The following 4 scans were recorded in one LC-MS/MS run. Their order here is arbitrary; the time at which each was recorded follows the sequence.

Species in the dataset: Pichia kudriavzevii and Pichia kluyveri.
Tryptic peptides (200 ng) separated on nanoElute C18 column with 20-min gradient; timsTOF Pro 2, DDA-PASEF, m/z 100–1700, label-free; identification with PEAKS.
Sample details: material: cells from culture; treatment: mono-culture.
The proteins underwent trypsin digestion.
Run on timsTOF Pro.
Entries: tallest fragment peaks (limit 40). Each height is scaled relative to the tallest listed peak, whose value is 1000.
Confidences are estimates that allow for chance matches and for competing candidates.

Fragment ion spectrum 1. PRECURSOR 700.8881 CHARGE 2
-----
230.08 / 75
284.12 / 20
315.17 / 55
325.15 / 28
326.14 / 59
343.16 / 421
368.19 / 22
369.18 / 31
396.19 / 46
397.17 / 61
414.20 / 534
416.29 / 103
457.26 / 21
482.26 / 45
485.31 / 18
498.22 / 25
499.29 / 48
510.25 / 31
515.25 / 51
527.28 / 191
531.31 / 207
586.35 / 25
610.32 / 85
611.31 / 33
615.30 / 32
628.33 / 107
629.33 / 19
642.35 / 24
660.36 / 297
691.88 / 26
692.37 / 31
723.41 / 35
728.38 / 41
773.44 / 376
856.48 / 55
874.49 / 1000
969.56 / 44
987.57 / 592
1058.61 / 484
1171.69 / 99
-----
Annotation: b2 230.08, a3 315.17, b3-H2O 325.15, b3-NH3 326.14, b3 343.16, b4-H2O 396.19, b4-NH3 397.17, b4 414.20, y4 416.29, internal-ITLE 457.26, a5 499.29, b5-NH3 510.25, b5 527.28, y5 531.31, y11 2+ 586.35, b6-H2O 610.32, b6 628.33, y6-H2O 642.35, y6 660.36, prec-H2O 2+ 691.88, prec-NH3 2+ 692.37, b7-H2O 723.41, y7 773.44, y8-H2O 856.48, y8 874.49, y9-H2O 969.56, y9 987.57, y10 1058.61, y11 1171.69
Best candidate: NDLAITLEN(+0.98)GVLK [99%]
RT (min): 22.7

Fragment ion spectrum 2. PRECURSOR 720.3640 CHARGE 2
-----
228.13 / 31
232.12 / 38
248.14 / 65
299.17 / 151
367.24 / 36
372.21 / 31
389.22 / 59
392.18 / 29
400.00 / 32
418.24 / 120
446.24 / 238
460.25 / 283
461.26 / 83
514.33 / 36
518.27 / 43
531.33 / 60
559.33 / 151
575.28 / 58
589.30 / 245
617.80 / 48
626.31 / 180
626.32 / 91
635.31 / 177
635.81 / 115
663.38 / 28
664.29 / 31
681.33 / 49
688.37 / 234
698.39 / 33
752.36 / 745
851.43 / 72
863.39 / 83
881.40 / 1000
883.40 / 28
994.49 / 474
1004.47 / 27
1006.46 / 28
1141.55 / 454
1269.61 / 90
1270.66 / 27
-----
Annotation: internal-VQ 228.13, b3 299.17, internal-QFL 389.22, a4 418.24, b4 446.24, y4 460.25, a5 531.33, b5 559.33, y5 589.30, y10-H2O 2+ 626.31, y10 2+ 635.31, b6 688.37, y6 752.36, b7 851.43, y7-H2O 863.39, y7 881.40, y8 994.49, y9 1141.55, y10 1269.61
Best candidate: AVQFLEYEVDAR [99%]
RT (min): 21.5

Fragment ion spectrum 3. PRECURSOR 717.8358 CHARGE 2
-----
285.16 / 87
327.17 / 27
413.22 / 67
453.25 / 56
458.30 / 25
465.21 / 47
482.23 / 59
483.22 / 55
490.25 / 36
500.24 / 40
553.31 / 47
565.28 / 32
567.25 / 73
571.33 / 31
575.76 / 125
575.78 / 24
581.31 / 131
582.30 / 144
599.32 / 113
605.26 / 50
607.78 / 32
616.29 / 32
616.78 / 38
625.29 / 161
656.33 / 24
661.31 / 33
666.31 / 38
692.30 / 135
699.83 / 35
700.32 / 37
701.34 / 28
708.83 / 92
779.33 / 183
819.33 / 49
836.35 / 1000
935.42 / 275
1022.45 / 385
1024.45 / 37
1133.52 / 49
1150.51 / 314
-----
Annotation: b3 285.16, b4 413.22, b5-H2O 482.23, b5-NH3 483.22, b5 500.24, y11-NH3 2+ 567.25, y11 2+ 575.76, b6-H2O 581.31, b6 599.32, y5 605.26, y12-H2O 2+ 616.29, y12-NH3 2+ 616.78, y12 2+ 625.29, b7 656.33, y6 692.30, prec-H2O 2+ 708.83, y7 779.33, y8-NH3 819.33, y8 836.35, y9 935.42, y10 1022.45, y11 1150.51
Best candidate: NAVQSVGSSDSNNR [99%]
RT (min): 7.9

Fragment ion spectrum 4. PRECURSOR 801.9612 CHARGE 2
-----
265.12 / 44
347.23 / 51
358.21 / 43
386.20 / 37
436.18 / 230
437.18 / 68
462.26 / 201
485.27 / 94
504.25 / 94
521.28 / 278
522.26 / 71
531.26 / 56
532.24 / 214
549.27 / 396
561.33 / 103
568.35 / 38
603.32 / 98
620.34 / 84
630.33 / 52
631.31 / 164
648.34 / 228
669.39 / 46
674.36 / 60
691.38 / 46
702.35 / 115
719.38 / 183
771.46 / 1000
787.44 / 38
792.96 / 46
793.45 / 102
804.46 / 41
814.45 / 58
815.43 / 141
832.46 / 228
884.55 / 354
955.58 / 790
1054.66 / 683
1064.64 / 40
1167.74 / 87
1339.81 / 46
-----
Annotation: b2 265.12, y3 347.23, internal-TGNI 386.20, b4 436.18, y4 462.26, a5 521.28, b5-H2O 531.26, b5-NH3 532.24, b5 549.27, y5 561.33, a6 620.34, b6-H2O 630.33, b6-NH3 631.31, b6 648.34, a7 691.38, b7-NH3 702.35, b7 719.38, y7 771.46, prec-H2O 2+ 792.96, prec-NH3 2+ 793.45, a8 804.46, b8-H2O 814.45, b8-NH3 815.43, b8 832.46, y8 884.55, y9 955.58, y10 1054.66, y11 1167.74
Best candidate: YTGNIVALPIVN(+0.98)SLK [99%]
RT (min): 25.7